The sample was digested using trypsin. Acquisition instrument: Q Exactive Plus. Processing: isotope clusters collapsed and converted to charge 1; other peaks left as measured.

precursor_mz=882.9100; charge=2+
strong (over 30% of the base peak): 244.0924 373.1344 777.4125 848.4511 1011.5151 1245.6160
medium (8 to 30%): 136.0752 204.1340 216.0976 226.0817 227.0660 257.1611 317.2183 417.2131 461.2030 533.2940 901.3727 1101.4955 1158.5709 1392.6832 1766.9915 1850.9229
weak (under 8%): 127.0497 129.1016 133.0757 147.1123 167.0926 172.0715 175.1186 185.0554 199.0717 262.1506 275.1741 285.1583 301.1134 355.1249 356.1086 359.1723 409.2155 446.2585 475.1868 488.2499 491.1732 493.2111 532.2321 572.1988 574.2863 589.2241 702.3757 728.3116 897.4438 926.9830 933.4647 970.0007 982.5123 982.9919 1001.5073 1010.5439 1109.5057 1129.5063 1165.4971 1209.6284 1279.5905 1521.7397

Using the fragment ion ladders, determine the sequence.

For precursor m/z 882.9100 and charge 2+: neutral mass 1763.805 Da.

y series, read from the C-terminus, beginning at water plus a proton (19.018):
y1 147.1123: +128.0945 = K
y2 204.1340: +57.0217 = G
y3 317.2183: +113.0843 = L/I
y4 446.2585: +129.0402 = E
y5 533.2940: +87.0355 = S
y7 777.4125: +244.1185 = a gap, perhaps F + P, or L/I + M
y8 848.4511: +71.0386 = A
y9 1011.5151: +163.0640 = Y
y10 1158.5709: +147.0558 = F
y11 1245.6160: +87.0451 = S
y12 1392.6832: +147.0672 = F
How far from the last y ion to MH+? 372.13 = an unresolved gap

In the b series, reading runs from the N-terminus and begins at a proton (1.007):
b2 244.0924: +243.0851 = a gap, perhaps D + Q, or E + N, or G + W
b3 373.1344: +129.0420 = E

The steps fix [243.0851]EFSFYA[244.1185]SELGK, where a mass stands for residues that they leave open. L is written for L/I.

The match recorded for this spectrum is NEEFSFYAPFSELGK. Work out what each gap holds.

- NE: calculated 243.086, observed 243.0851
- PF: calculated 244.121, observed 244.1185
Whole peptide: calculated 1763.804 Da, measured 1763.805.

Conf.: firm, 99%
Peaks accounted for: 147.1123 is y1, 204.1340 is y2, 317.2183 is y3, 446.2585 is y4, 533.2940 is y5, 777.4125 is y7, 848.4511 is y8, 1011.5151 is y9, 1158.5709 is y10, 1245.6160 is y11, 1392.6832 is y12, 244.0924 is b2, 373.1344 is b3, 129.1016 is y1-18, 226.0817 is b2-18, 227.0660 is b2-17, 355.1249 is b3-18, 356.1086 is b3-17, 589.2241 is b5-18, 216.0976 is a2, 461.2030 is internal PFSE, 574.2863 is internal PFSEL, 136.0752 is imm(Y)